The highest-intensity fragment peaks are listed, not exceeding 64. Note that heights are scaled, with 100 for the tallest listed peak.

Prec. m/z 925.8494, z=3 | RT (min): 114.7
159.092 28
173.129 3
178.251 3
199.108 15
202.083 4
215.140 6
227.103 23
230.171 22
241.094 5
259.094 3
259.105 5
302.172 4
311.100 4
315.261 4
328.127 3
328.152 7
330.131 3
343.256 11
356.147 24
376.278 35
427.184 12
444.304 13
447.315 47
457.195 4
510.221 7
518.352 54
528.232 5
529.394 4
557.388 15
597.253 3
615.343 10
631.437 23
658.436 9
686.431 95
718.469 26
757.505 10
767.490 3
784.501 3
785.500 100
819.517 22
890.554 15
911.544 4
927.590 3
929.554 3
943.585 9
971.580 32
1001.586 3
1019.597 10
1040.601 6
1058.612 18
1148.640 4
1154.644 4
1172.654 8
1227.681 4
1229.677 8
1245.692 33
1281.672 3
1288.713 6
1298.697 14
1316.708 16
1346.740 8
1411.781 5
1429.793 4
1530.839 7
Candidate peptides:
#1 (tmt)-LTLEVWSNGSITPEEATSLAAK(tmt) | very strong
Monoisotopic mass: 2774.5108 Da; Matched intensity: 94%; Protein match: DNA-directed RNA polymerase subunit alpha (rpoA, B8G1Z4); Residues: 194-215; Species: Desulfitobacterium hafniense; Precursor neutral mass: 2774.526 Da
Matched peaks:
159.092 28 immonium W
173.129 3 unknown
178.251 3 unknown
199.108 15 int. TP
202.083 4 int. SN
215.140 6 int. TL
227.103 23 int. PE
230.171 22 tag ion
241.094 5 int. SNG-H2O
259.094 3 int. EE
259.105 5 int. SNG
302.172 4 int. SIT
311.100 4 unknown
315.261 4 a1
328.127 3 unknown
328.152 7 int. TPE
330.131 3 int. EEA
343.256 11 b1
356.147 24 int. PEE
376.278 35 y1
427.184 12 int. PEEA
444.304 13 b2
447.315 47 y2
457.195 4 int. TPEE
510.221 7 unknown
518.352 54 y3
528.232 5 int. PEEAT
529.394 4 a3
557.388 15 b3
597.253 3 unknown
615.343 10 unknown
631.437 23 y4
658.436 9 a4
686.431 95 b4
718.469 26 y5
757.505 10 a5
767.490 3 b5-H2O
784.501 3 unknown
785.500 100 b5
819.517 22 y6
890.554 15 y7
911.544 4 unknown
927.590 3 unknown
929.554 3 unknown
943.585 9 a6
971.580 32 b6
1001.586 3 y8-H2O
1019.597 10 y8
1040.601 6 b7-H2O
1058.612 18 b7
1148.640 4 y9
1154.644 4 b8-H2O
1172.654 8 b8
1227.681 4 y10-H2O
1229.677 8 b9
1245.692 33 y10
1281.672 3 unknown
1288.713 6 a10
1298.697 14 b10-H2O
1316.708 16 b10
1346.740 8 y11
1411.781 5 b11-H2O
1429.793 4 b11
1530.839 7 b12

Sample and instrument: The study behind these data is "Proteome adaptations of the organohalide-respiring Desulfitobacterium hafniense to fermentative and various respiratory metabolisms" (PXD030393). The analysed material came from Desulfitobacterium hafniense DCB-2. Sample details: strain: DCB-2; material: cells; extract: OFF-Gel peptide fraction; fraction: 01. The protease here was trypsin. Note that the data were acquired on Orbitrap Fusion Lumos with HCD fragmentation.